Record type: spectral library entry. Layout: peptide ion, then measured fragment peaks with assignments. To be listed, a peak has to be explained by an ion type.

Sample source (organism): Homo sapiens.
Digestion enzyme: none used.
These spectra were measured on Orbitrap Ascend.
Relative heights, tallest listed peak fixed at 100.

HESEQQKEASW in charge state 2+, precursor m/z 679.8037
110.071; 7.55 (immonium H) | 205.098; 2.80 (y1+) | 239.114; 3.99 (a2+) |
249.099; 4.14 (b2-H2O+) | 267.109; 11.94 (b2+) | 534.240; 4.21 (b9++) |
611.245; 4.41 (b5+) | 620.307; 3.48 (y5+) | 739.300; 8.75 (b6+) |
1092.500; 11.15 (y9+) | 1154.509; 10.48 (b10+) | 1221.548; 7.48 (y10+) |
1358.599; 100.00 (p+)
Reliability: firm